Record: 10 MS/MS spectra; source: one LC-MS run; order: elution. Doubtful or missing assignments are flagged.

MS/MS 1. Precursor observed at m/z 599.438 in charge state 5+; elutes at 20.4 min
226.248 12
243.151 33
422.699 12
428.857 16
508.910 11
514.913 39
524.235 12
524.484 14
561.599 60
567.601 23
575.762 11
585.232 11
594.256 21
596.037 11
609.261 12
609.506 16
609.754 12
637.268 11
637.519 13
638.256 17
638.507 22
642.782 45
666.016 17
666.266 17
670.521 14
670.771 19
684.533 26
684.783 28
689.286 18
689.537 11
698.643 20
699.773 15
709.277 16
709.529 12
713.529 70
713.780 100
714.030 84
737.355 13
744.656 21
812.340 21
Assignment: AAGDEDSSS(ph)PHVHDHSPNGGDDEDGRPR (35%); else AAGDEDSS(ph)SPHVHDHSPNGGDDEDGRPR (10%); else AAGDEDS(ph)SSPHVHDHSPNGGDDEDGRPR (10%)
Peak annotations (top candidate): 243.151 y4^2; 422.699 y7^2 +DED; 594.256 y11^2; 642.782 y12^2 +P; 428.857 y12^3; 812.340 y15^2 +DHS; 698.643 y19^3; 585.232 y27^5; 596.037 p-NH3^5

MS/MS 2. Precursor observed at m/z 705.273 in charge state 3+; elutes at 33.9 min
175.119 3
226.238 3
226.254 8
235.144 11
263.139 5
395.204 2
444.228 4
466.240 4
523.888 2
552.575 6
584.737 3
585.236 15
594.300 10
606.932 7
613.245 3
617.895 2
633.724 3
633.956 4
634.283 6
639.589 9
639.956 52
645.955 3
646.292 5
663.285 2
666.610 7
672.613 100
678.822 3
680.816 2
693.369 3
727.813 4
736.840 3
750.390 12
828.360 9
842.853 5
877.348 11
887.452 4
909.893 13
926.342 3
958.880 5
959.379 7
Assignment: VYS(ph)DDERS(ph)DHGVQAGYR (99%)
Mods: phosphorylation on S3 and phosphorylation on S8
Peak annotations: 175.119 y1 +R; 395.204 y3 +GY; 466.240 y4 +A; 594.300 y5 +Q; 693.369 y6 +V; 750.390 y7 +G; 887.452 y8 +H; 444.228 y8^2; 585.236 y10^2 +S(ph)D; 663.285 y11^2 +R; 727.813 y12^2 +E; 926.342 y15^2 +S(ph)DD; 617.895 y15^3; 263.139 b2 +VY; 678.822 y12-H3PO4^2; 877.348 y15-H3PO4^2; 958.880 y16-H3PO4^2; 633.724 b10-H3PO4^2; 235.144 a2; 672.613 p-H3PO4^3; 959.379 y16-H3PO4^2 iso1

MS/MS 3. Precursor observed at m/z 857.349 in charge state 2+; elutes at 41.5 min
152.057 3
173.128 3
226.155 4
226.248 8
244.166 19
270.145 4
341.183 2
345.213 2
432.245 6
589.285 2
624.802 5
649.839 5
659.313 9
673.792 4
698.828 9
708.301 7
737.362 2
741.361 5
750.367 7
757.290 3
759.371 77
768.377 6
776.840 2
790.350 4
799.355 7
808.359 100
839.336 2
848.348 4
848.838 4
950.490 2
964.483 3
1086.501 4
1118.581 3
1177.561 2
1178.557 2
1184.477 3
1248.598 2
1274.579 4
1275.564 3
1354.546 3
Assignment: SLS(ph)AS(ph)GSFRNDSTPK (70%); else SLS(ph)ASGS(ph)FRNDSTPK (30%)
Peak annotations (top candidate): 244.166 y2 +PK; 345.213 y3 +T; 432.245 y4 +S; 964.483 y8; 673.792 y12^2; 757.290 y13^2 +S(ph); 226.155 y2-H2O; 1177.561 y11-H3PO4; 589.285 y11-H3PO4^2; 1248.598 y12-H3PO4; 624.802 y12-H3PO4^2; 708.301 y13-H3PO4^2; 270.145 b3-H3PO4; 341.183 b4-H3PO4; 1184.477 b11-H3PO4; 173.128 a2; 808.359 p-H3PO4^2; 848.348 p-H2O^2; 848.838 p-NH3^2; 1178.557 y11-H3PO4 iso1

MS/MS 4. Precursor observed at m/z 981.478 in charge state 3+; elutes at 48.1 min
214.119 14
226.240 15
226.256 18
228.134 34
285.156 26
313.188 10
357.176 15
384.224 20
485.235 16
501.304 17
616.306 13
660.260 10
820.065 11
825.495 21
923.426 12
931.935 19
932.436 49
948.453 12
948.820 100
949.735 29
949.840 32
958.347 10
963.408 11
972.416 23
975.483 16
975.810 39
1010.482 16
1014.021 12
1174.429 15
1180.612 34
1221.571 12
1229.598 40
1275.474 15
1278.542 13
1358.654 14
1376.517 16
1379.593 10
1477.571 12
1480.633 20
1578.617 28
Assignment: VQEQPHVEQESAFSTRPS(ph)PARPVSAK (50%)
Peak annotations: 501.304 y5; 825.495 y8 +PAR; 1229.598 y22^2; 948.453 y25^3 +QEQ; 228.134 b2 +VQ; 357.176 b3 +E; 485.235 b4 +Q; 1221.571 b21^2; 1014.021 y19-H3PO4^2; 1180.612 y22-H3PO4^2; 1010.482 b18-H3PO4^2; 948.820 p-H3PO4^3; 975.810 p-NH3^3

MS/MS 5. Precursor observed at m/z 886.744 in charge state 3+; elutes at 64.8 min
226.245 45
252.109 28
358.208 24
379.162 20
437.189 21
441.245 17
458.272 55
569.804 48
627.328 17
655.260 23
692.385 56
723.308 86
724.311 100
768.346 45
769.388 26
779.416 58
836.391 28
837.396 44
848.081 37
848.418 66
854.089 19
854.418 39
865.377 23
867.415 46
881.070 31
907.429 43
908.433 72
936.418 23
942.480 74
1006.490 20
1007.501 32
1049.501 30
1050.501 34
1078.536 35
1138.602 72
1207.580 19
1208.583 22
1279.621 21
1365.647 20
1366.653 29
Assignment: GGHNASMIVSS(ph)PSTNPVYSPHPSVR (70%); else GGHNASMIVS(ph)SPSTNPVYSPHPSVR (15%)
Peak annotations (top candidate): 458.272 y4; 692.385 y6 +PH; 779.416 y7 +S; 942.480 y8 +Y; 1138.602 y10 +PV; 569.804 y10^2; 769.388 y14^2; 252.109 b3 +GGH; 437.189 b5 +NA; 655.260 b7 +SM; 768.346 b8 +I; 867.415 b9 +V; 441.245 y4-NH3; 854.089 p-H3PO4^3; 881.070 p-NH3^3; 854.418 p-H3PO4^3 iso1

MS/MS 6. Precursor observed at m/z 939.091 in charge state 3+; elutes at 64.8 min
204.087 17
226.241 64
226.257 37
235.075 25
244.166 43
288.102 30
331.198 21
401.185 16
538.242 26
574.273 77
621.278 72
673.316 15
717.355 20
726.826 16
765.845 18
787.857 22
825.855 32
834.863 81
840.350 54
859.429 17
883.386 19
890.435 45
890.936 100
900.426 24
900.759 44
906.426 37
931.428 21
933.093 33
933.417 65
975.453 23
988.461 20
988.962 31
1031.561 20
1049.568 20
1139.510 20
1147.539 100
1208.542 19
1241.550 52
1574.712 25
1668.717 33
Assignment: (ac)-MNLHGVSGHHEPNSEPPIPTGSS(ph)SPK (40%); else (ac)-MNLHGVSGHHEPNSEPPIPTGS(ph)SSPK (30%); else (ac)-MNLHGVSGHHEPNSEPPIPTGSSS(ph)PK (10%); else (ac)-MNLHGVSGHHEPNSEPPIPT(ph)GSSSPK (10%)
Peak annotations (top candidate): 244.166 y2 +PK; 331.198 y3 +S; 840.350 y8; 1147.539 y11 +PPI; 574.273 y11^2; 1574.712 y15; 787.857 y15^2; 1139.510 y22^2; 288.102 b2 +(ac)-MN; 401.185 b3 +L; 538.242 b4 +H; 975.453 b9; 1241.550 b11 +HE; 621.278 b11^2; 726.826 b13^2 +PN; 1668.717 b15 +SE; 834.863 b15^2; 883.386 b16^2 +P; 988.461 b18^2 +PI; 1049.568 y11-H3PO4; 825.855 b15-H2O^2; 906.426 p-H3PO4^3; 933.093 p-H2O^3; 933.417 p-NH3^3; 988.962 b18^2 iso1

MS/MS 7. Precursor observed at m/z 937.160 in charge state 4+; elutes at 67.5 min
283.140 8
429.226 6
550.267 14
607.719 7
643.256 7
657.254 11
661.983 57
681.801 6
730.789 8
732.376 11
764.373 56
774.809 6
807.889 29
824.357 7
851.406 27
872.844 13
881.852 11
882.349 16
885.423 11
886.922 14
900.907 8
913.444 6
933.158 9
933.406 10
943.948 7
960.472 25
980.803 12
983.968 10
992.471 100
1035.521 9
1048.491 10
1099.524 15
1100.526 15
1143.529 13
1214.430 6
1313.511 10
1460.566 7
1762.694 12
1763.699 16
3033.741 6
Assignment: SS(ph)SQGHQQFM(ox)VFSSQPNASSPPPHPPM(ox)PSSPSQR (35%); else SSS(ph)QGHQQFM(ox)VFSSQPNASSPPPHPPM(ox)PSSPSQR (30%); else S(ph)SSQGHQQFM(ox)VFSSQPNASSPPPHPPM(ox)PSSPSQR (25%)
Protein: E3 ubiquitin-protein ligase RHF2A (RHF2A, Q9ZT42)
Protein positions: 160-193
Peak annotations (top candidate): 1099.524 y10; 550.267 y10^2; 764.373 y14^2; 807.889 y15^2 +S; 851.406 y16^2 +S; 886.922 y17^2 +A; 943.948 y18^2 +N; 992.471 y19^2 +P; 661.983 y19^3; 1143.529 y22^2 +SSQ; 1214.430 b10; 607.719 b10^2; 1313.511 b11 +V; 657.254 b11^2; 1460.566 b12 +F; 730.789 b12^2; 1762.694 b15 +SSQ; 881.852 b15^2; 1035.521 y10-CH4SO; 732.376 y14-CH4SO^2; 960.472 y19-CH4SO^2; 983.968 y19-NH3^2; 681.801 b12-H3PO4^2; 872.844 b15-H2O^2; 283.140 int PNA; 429.226 int PPPH; 882.349 b15^2 iso1; 1100.526 y10 iso1; 1763.699 b15 iso1

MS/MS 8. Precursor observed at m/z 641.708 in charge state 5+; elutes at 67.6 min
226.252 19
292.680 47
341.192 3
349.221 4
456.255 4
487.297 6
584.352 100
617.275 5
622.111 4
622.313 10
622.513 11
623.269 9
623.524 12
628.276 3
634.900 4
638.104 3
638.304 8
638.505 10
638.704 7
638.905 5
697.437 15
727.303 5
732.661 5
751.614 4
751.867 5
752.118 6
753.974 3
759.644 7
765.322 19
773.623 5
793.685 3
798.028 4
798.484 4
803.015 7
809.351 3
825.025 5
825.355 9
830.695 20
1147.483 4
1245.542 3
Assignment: NSSAEHHILEDNSNS(ph)VHVENLTLPSRPK (40%); else NSSAEHHILEDNS(ph)NSVHVENLTLPSRPK (30%); else NS(ph)SAEHHILEDNSNSVHVENLTLPSRPK (10%); else NSS(ph)AEHHILEDNSNSVHVENLTLPSRPK (5%)
Peak annotations (top candidate): 487.297 y4; 584.352 y5 +P; 292.680 y5^2; 697.437 y6 +L; 349.221 y6^2; 798.484 y7 +T; 617.275 b11^2; 727.303 b19^3; 1147.483 b20^2 +N; 765.322 b20^3; 803.015 b21^3 +L; 809.351 b15-H3PO4^2; 1245.542 b22-H2O^2; 622.111 p-H3PO4^5; 638.104 p-H2O^5; 638.304 p-NH3^5; 341.192 int PSR; 622.313 p-H3PO4^5 iso1; 622.513 p-H3PO4^5 iso2; 638.505 p-NH3^5 iso1; 638.704 p-NH3^5 iso2; 638.905 p-NH3^5 iso3

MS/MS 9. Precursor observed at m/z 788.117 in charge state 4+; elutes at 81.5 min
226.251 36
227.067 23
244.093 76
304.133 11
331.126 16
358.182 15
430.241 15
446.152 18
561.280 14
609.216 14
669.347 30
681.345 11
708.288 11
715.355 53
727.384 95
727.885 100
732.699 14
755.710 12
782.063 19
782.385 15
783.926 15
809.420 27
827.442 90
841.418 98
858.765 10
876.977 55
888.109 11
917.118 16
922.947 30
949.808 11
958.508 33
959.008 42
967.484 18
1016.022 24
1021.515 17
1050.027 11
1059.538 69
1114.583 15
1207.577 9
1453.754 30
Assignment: GM(ox)VSSGGPVS(ph)PGPVYPGGRPGAGGLM(ox)PGMPGTR (45%); else GM(ox)VS(ph)SGGPVSPGPVYPGGRPGAGGLM(ox)PGMPGTR (5%); else GM(ox)VSS(ph)GGPVSPGPVYPGGRPGAGGLM(ox)PGMPGTR (5%)
Peak annotations (top candidate): 430.241 y4; 561.280 y5 +M; 715.355 y7 +PG; 358.182 y7^2; 841.418 y18^2; 922.947 y19^2 +Y; 304.133 b3 +GM(ox)V; 809.420 y18-CH4SO^2; 1207.577 b14-H3PO4
Apparently also in the isolation window: DQSDYVSIPIEGPYKPPHYR/3 at m/z 787.72, with 244.093 b2; 331.126 b3; 446.152 b4; 609.216 b5; 669.347 y5; 708.288 b6; 1114.583 y9; 1453.754 y12

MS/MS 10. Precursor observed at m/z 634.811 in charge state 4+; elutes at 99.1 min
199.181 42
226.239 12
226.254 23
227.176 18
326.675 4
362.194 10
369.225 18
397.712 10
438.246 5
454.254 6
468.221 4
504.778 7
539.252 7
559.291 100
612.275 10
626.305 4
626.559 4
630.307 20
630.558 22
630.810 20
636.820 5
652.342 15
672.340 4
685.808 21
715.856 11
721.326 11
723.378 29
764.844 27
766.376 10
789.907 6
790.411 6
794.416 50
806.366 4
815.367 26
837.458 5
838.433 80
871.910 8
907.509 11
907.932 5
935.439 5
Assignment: (pyro)-QRAEALAALTSAFNSSPSSKS(ph)PPR (90%)
Mods: cyclisation to pyroglutamate on the N-terminus and phosphorylation on S21
Peak annotations: 369.225 y3 +PPR; 935.439 y8; 612.275 y11^2 +NSS; 685.808 y12^2 +F; 721.326 y13^2 +A; 764.844 y14^2 +S; 815.367 y15^2 +T; 871.910 y16^2 +L; 468.221 b4; 652.342 b6 +AL; 326.675 b6^2; 723.378 b7 +A; 362.194 b7^2; 794.416 b8 +A; 397.712 b8^2; 907.509 b9 +L; 454.254 b9^2; 504.778 b10^2 +T; 438.246 y4-H3PO4; 837.458 y8-H3PO4; 636.820 y12-H3PO4^2; 672.340 y13-H3PO4^2; 715.856 y14-H3PO4^2; 766.376 y15-H3PO4^2; 806.366 y15-H2O^2; 630.307 p-H2O^4; 630.558 p-NH3^4; 630.810 p-NH3^4 iso1

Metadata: Sample species: Arabidopsis thaliana. Conditions of this sample: strain: Col-0; genotype: wild type; material: shoot; treatment: abscisic acid (ABA); dose: 50 µM; time: 90 min; extract: phosphopeptide enrichment (HAMMOC). Protein digestion was performed with trypsin. Instrument = Q Exactive; fragmentation = HCD.